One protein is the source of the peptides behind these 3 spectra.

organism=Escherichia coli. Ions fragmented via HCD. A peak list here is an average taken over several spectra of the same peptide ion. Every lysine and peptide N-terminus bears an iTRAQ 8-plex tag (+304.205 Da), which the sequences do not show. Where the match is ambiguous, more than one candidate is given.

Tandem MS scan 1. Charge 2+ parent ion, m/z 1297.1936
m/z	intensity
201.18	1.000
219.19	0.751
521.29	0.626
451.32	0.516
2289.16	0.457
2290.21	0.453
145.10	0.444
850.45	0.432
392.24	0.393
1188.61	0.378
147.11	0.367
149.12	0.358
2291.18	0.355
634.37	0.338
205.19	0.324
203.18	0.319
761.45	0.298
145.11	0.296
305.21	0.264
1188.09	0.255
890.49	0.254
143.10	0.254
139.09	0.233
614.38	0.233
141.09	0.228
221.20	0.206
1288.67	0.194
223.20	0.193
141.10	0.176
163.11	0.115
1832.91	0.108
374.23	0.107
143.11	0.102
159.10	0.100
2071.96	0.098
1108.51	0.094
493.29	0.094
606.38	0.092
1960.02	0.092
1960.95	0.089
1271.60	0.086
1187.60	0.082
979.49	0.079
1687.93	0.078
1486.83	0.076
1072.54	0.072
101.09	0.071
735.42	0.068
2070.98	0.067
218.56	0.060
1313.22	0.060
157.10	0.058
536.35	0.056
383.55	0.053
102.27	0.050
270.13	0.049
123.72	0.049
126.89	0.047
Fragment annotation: 451.32 [y1 +K], 614.38 [y2 +Y], 761.45 [y3 +F], 890.49 [y4 +E], 1960.02 [y10], 392.24 [b1 +S], 521.29 [b2 +E], 634.37 [b3 +I], 735.42 [b4 +T], 850.45 [b5 +D], 979.49 [b6 +E], 1271.60 [b8 +EY], 493.29 [a2], 606.38 [a3], 1288.67 [precursor-NH3++], 305.21 [tag ion]
Plausible peptides:
1. SEITDEEYKEFYK, probability 99%

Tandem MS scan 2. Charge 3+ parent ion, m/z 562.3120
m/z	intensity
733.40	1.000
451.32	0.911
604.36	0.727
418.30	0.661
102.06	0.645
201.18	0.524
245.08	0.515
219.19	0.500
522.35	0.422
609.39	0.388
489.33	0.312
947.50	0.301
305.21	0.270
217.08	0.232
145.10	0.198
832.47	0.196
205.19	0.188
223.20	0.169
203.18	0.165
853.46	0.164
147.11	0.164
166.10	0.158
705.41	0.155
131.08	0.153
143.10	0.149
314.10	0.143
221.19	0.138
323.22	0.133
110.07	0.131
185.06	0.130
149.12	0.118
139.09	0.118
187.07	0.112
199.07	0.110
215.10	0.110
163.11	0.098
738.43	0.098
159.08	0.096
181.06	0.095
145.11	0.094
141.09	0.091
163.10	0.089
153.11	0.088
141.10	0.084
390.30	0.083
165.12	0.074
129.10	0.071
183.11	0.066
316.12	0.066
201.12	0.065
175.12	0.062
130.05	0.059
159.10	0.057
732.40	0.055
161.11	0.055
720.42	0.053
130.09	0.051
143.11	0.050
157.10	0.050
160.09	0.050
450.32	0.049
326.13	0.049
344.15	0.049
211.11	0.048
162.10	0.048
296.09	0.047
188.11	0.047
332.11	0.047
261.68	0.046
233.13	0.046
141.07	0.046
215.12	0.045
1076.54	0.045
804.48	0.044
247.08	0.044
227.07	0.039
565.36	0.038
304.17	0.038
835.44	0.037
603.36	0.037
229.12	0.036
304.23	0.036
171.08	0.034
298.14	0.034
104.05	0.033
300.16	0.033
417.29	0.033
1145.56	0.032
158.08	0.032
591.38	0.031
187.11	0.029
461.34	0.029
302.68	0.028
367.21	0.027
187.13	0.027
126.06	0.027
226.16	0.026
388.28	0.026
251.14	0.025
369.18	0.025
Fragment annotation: 451.32 [y1 +K], 226.16 [y1++], 522.35 [y2 +A], 261.68 [y2++], 609.39 [y3 +S], 738.43 [y4 +E], 853.46 [y5 +D], 418.30 [b1 +L], 489.33 [b2 +A], 604.36 [b3 +D], 733.40 [b4 +E], 832.47 [b5 +V], 947.50 [b6 +D], 1076.54 [b7 +E], 591.38 [y3-H2O], 720.42 [y4-H2O], 835.44 [y5-H2O], 1145.56 [b8-H2O], 390.30 [a1], 461.34 [a2], 705.41 [a4], 804.48 [a5], 131.08 [SA-CO internal], 141.07 [SA-H2O internal], 159.08 [SA internal], 187.07 [AD internal], 187.11 [VD-CO internal], 199.07 [ES-H2O internal], 201.12 [EV-CO internal], 211.11 [EV-H2O internal], 215.10 [VD internal], 217.08 [ES internal], 227.07 [DE-H2O internal], 229.12 [EV internal], 245.08 [DE internal], 314.10 [DES-H2O internal], 316.12 [ADE internal], 326.13 [DEV-H2O internal], 332.11 [DES internal], 344.15 [DEV internal], 102.06 [imm. E], 305.21 [tag ion]
Plausible peptides:
1. LADEVDESAK, probability 99%

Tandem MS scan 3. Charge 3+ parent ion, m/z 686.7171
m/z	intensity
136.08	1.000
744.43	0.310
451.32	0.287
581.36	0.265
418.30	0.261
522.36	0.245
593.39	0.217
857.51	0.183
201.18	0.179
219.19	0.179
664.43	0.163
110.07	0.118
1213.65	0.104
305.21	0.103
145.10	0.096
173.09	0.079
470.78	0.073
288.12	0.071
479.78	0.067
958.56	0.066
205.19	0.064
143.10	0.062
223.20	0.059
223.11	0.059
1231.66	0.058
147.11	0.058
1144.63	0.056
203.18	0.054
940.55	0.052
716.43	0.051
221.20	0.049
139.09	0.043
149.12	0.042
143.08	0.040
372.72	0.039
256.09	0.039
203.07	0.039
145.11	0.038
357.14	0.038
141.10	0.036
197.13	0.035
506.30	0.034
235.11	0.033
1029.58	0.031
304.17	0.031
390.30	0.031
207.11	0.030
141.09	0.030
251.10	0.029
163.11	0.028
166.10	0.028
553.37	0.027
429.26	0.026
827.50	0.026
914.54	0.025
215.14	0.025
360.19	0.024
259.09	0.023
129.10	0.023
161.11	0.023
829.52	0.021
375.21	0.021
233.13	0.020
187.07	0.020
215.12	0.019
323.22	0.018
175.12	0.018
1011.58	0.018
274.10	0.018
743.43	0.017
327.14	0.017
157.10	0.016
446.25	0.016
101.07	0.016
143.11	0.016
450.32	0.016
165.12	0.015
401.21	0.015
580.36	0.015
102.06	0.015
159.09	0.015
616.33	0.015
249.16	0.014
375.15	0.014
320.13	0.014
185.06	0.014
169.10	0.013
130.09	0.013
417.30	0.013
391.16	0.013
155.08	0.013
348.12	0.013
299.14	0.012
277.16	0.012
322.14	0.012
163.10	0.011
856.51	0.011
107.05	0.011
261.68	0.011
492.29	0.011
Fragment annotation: 451.32 [y1 +K], 522.36 [y2 +A], 261.68 [y2++], 593.39 [y3 +A], 664.43 [y4 +A], 827.50 [y5 +Y], 914.54 [y6 +S], 418.30 [b1 +I], 581.36 [b2 +Y], 744.43 [b3 +Y], 857.51 [b4 +I], 958.56 [b5 +T], 1029.58 [b6 +A], 1144.63 [b7 +D], 1231.66 [b8 +S], 940.55 [b5-H2O], 1011.58 [b6-H2O], 1213.65 [b8-H2O], 390.30 [a1], 553.37 [a2], 716.43 [a3], 829.52 [a4], 143.08 [AA internal], 145.10 [TA-CO internal], 155.08 [TA-H2O internal], 173.09 [TA internal], 185.06 [DS-H2O internal], 187.07 [AD internal], 197.13 [IT-H2O internal], 203.07 [DS internal], 207.11 [YA-CO internal], 215.14 [IT internal], 223.11 [SY-CO internal], 235.11 [YA internal], 249.16 [YI-CO internal], 251.10 [SY internal], 256.09 [ADS-H2O internal], 274.10 [ADS internal], 277.16 [YI internal], 288.12 [TAD internal], 299.14 [YY-CO internal], 322.14 [SYA internal], 327.14 [YY internal], 375.15 [TADS internal], 401.21 [ITAD internal], 136.08 [imm. Y], 305.21 [tag ion]
Plausible peptides:
1. IYYITADSYAAAK, probability 99%

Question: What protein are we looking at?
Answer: Chaperone protein HtpG (htpG, P0A6Z3).

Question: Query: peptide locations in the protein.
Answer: SEITDEEYKEFYK (239-251), IYYITADSYAAAK (430-442), LADEVDESAK (493-502).

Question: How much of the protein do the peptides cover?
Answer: A total of 36 of 624 residues (6%).